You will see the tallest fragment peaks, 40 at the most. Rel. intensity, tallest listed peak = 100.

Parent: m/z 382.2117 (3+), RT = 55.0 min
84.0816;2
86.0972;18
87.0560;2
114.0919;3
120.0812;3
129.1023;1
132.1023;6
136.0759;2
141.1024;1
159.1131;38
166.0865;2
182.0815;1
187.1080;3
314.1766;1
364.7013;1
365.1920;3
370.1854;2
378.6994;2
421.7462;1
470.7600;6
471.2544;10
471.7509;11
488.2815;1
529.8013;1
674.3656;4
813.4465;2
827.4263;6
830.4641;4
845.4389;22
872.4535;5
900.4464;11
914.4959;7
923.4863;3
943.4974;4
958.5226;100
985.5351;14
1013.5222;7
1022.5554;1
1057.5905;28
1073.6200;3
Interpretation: SVQRWREAL (prob. 99%)
Molecular formula: C50H81N17O14 | Calculated monoisotopic mass: 1143.6149 Da | Precursor mass error: -1.4 ppm | Protein: E3 ubiquitin-protein ligase Praja-2 (PJA2, O43164) | Taxon: Homo sapiens | Observed mass: 1143.613 Da | Stretches of unproven order: none
Peak annotations: 958.5226 y7 | 159.1131 a2 | 1057.5905 y8 | 86.0972 immonium L/I | 985.5351 a8 | 471.7509 b7++ | 471.2544 y4-NH3 | 1013.5222 b8 | 470.7600 y7-H2O++ | 132.1023 y1 | 830.4641 y6 | 674.3656 y5 | 187.1080 b2 | 114.0919 y1-H2O | 813.4465 b6 | 488.2815 y4 | 314.1766 y3-H2O

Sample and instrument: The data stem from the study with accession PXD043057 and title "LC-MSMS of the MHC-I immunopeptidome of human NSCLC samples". Species of origin: Homo sapiens. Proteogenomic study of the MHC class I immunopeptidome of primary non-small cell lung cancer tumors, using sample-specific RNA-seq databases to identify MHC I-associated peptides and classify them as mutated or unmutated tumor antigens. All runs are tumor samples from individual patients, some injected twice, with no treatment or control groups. Conditions of this sample: material: lung tumor tissue; clinical group: non-small cell lung carcinoma; extract: MHC class I immunoprecipitation (W6/32), eluted peptides. The peptides under study were measured in the absence of a protease digestion step. Acquired on orbitrap.